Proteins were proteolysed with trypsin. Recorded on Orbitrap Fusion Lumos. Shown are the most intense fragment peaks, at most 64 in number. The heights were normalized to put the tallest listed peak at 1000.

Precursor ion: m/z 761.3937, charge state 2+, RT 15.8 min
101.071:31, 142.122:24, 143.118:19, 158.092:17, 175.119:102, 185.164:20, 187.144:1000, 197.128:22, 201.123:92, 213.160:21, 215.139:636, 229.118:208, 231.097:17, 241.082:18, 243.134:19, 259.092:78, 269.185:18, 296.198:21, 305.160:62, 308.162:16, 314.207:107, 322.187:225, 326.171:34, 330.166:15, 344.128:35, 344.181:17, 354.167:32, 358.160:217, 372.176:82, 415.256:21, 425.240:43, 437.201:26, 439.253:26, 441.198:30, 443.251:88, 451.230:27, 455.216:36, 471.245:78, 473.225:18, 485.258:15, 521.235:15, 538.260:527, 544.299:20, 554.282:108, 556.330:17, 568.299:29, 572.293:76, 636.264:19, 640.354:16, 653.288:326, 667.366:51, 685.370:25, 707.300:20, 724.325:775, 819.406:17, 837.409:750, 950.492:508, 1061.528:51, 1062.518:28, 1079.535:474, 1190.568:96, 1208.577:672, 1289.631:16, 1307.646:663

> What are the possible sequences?
TIVEELLADSEFR 0.99

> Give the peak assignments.
y1 = 175.119, y2 = 322.187, y3 = 451.230, y4 = 538.260, y5 = 653.288, y6 = 724.325, y7 = 837.409, y8 = 950.492, y9 = 1079.535, y10 = 1208.577, y11 = 1307.646, b2 = 215.139, b3 = 314.207, b4 = 443.251, b5 = 572.293, b6 = 685.370, y1-17 = 158.092, y2-17 = 305.160, y4-17 = 521.235, y5-17 = 636.264, y6-17 = 707.300, y7-18 = 819.406, y9-18 = 1061.528, y9-17 = 1062.518, y10-18 = 1190.568, y11-18 = 1289.631, b2-18 = 197.128, b3-18 = 296.198, b4-18 = 425.240, b5-18 = 554.282, b6-18 = 667.366, a2 = 187.144, a4 = 415.256, a5 = 544.299, internal IV-28 = 185.164, internal VE-28 = 201.123, internal IV = 213.160, internal VE = 229.118, internal EE-28 = 231.097, internal EE-18 = 241.082, internal EL = 243.134, internal EE = 259.092, internal EEL-18 = 354.167, internal VEE = 358.160, internal EEL = 372.176, internal IVEE = 471.245, internal EELL = 485.258

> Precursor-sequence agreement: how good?
The mass error is +0.4 ppm, as the calculated m/z is 761.3934.

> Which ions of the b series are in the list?
b2, b3, b4, b5 and b6.

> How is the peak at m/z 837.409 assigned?
m/z 837.409 is labelled y7, which refers to the last 7 residues (LADSEFR), charge 1+.

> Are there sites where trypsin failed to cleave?
There are none.